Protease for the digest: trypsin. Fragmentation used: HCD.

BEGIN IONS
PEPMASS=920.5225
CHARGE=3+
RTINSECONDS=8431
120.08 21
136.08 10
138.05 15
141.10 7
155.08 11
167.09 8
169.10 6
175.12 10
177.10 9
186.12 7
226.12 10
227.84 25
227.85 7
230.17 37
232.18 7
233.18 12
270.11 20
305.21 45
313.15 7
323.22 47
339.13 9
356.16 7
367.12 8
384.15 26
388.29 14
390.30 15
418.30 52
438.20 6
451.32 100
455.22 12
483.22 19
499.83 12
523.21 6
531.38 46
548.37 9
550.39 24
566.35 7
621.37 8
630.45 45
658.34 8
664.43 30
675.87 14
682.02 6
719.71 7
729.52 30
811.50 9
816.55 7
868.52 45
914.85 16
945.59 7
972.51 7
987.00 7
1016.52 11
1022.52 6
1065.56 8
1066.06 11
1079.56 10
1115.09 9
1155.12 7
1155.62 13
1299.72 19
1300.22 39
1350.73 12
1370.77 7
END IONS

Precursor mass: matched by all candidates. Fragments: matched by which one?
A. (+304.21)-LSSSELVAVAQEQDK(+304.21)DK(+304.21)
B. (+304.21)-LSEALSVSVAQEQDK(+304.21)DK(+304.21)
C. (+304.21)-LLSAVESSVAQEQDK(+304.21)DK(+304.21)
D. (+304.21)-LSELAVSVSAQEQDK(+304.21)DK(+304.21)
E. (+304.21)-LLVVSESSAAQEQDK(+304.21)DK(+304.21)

Answer: E, (+304.21)-LLVVSESSAAQEQDK(+304.21)DK(+304.21).

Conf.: 0.99
Peak assignments:
  451.32 y1
  566.35 y2
  499.83 y3++
  621.37 y5++
  1370.77 y6
  972.51 y12++
  1065.56 y14++
  1115.09 y15++
  418.30 b1
  531.38 b2
  630.45 b3
  729.52 b4
  816.55 b5
  945.59 b6
  1155.12 b16++
  390.30 a1
  914.85 p-NH3+++
  305.21 intact tag
  1066.06 y14++ 13C
  1155.62 b16++ 13C